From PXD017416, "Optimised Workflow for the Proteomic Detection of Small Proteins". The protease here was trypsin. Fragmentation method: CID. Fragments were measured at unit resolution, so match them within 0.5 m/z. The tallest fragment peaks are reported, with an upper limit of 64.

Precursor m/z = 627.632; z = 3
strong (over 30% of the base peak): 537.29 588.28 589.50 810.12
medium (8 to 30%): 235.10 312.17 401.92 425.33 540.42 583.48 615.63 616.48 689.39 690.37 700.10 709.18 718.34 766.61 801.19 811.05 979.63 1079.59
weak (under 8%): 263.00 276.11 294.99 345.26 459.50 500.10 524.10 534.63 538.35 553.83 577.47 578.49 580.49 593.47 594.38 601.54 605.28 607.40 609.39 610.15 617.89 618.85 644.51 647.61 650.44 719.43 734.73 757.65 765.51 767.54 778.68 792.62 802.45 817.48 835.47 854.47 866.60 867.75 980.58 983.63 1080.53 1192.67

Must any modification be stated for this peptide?
The answer is no.

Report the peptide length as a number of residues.
Residues: 15.

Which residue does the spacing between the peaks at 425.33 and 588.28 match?
The gap comes to 162.95. The residue that fits is tyrosine (Y), residue mass 163.06.

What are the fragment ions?
312.17 y2 | 425.33 y3 | 588.28 y4 | 689.39 y5 | 802.45 y6 | 401.92 y6^2+ | 459.50 y7^2+ | 580.49 y9^2+ | 644.51 y10^2+ | 709.18 y11^2+ | 766.61 y12^2+ | 810.12 y13^2+ | 589.50 y14^3+ | 263.00 b2 | 594.38 b5 | 835.47 b7 | 1079.59 b9 | 1192.67 b10 | 647.61 b11^2+ | 700.10 y11-18^2+ | 801.19 y13-18^2+ | 583.48 y14-18^3+ | 235.10 a2 | 540.42 b9^2+ or y13^3+ | 690.37 y5 isotope | 1080.53 b9 isotope

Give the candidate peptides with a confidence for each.
DFSDEKIEDLTYLHR
Posterior probability: 0.99

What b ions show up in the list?
b2, b5, b7, b9, b10 and b11.

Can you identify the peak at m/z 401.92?
The ion at m/z 401.92 is y6^2+, corresponding to the last 6 residues (LTYLHR), charge 2+.

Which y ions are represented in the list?
y2, y3, y4, y5, y6, y7, y9, y10, y11, y12, y13 and y14.

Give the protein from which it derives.
UPF0435 protein YfkK (yfkK, O35019), residues 32 to 46.